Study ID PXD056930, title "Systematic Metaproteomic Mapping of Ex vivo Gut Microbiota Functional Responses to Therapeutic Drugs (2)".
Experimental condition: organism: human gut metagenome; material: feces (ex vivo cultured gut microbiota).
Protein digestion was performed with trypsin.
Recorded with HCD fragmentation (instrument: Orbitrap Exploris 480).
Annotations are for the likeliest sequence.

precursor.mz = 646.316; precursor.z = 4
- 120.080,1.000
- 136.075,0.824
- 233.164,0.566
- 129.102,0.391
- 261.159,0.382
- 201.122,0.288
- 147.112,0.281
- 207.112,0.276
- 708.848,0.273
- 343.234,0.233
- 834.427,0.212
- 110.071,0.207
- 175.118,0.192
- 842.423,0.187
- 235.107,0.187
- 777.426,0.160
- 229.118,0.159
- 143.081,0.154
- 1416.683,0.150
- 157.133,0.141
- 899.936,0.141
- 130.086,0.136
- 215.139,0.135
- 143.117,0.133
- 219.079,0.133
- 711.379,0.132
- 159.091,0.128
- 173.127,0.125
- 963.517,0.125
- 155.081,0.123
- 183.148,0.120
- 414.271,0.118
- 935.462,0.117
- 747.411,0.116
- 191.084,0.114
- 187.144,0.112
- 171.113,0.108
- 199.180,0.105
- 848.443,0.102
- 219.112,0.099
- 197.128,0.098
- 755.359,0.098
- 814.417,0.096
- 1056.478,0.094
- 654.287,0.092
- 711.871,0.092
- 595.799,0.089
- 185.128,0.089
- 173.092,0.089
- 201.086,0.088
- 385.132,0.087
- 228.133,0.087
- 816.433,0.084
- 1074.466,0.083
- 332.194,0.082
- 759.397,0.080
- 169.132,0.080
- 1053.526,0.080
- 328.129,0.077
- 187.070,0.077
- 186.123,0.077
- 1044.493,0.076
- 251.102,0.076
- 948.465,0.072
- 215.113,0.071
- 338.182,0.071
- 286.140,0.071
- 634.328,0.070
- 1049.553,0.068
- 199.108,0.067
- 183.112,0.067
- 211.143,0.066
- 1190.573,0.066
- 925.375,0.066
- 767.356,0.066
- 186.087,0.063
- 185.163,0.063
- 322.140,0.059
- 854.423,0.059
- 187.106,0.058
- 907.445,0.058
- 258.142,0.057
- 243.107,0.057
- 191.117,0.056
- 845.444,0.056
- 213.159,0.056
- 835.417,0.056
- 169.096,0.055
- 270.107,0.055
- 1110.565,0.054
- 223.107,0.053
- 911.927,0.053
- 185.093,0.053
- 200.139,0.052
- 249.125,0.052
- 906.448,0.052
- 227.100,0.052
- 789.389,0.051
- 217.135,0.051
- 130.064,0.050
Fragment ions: y1 +K = 147.112; y3 +PV = 343.234; y4 +A = 414.271; y7 +PHE = 777.426; y9 +FE = 1053.526; y10 +H = 1190.573; y10++ = 595.799; y12 +PE = 1416.683; y12++ = 708.848; y15++ +GPL = 842.423; y16++ +D = 899.936; y17++ +A = 935.462; y19++ +SM = 1044.493; b2 +LF = 261.159; b3 +A = 332.194; y1-H2O = 129.102; y1-NH3 = 130.086; a2 = 233.164; internal-GP = 155.081; internal-AP = 169.096; internal-PV-CO = 169.132; internal-EA-CO = 173.092; internal-PL-CO = 183.148; internal-AD = 187.070; internal-SM-CO = 191.084; internal-FA-CO = 191.117; internal-PV = 197.128; internal-PE-CO = 199.108; internal-EA = 201.086; internal-AY-CO = 207.112; internal-PL = 211.143; internal-SM = 219.079; internal-FA = 219.112; internal-YS-CO = 223.107; internal-PE = 227.100; internal-AY = 235.107; internal-YS = 251.102; internal-DGP = 270.107; internal-AYS = 322.140; Imm-H = 110.071; Imm-F = 120.080; Imm-Y = 136.075
Sequence: LFAYSMADGPLPEHFEPHEAPVK, 99%
Modifications: none | Chemical formula: C120H172N28O34S | Theoretical neutral mass: 2581.2311 Da | Share of listed intensity explained: 59% | Backbone bonds with an ion: 13 of 22 | Residues the ladder does not order: L1-F2, S5-M6, G9-L11, P12-E13, F15-E16, P17-E19, P21-V22